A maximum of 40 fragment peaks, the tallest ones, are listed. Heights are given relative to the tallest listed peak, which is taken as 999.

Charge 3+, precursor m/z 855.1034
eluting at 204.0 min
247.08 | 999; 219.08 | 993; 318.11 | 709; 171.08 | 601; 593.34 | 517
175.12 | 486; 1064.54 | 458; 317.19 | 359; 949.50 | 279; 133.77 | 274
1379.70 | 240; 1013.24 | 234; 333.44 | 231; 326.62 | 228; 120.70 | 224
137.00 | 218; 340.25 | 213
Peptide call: DMALEDVLIVTAEVDENLYLAAR (90%)
PTMs: none | Molecular formula: C112H183N27O39S | Theoretical neutral mass: 2562.2887 Da | Explained intensity: 66% | Cleavages seen: 7 of 22 | Residues whose order the peaks leave open: D1-M2, L4-V14, E16-L18, Y19-L20
Assignments:
y1 175.12
a2 219.08
b2 247.08
y3 317.19
b3 318.11
y5 593.34
y8 949.50
y9 1064.54

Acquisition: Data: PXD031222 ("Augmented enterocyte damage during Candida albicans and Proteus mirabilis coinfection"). The study covers Candida albicans and Proteus mirabilis HI4320. The sample: strain: HI4320; medium: KBM cell culture medium; treatment: none (unconditioned medium); time: 5 h. Proteins were subjected to digestion with trypsin. Mass spectrometer used: Q Exactive HF.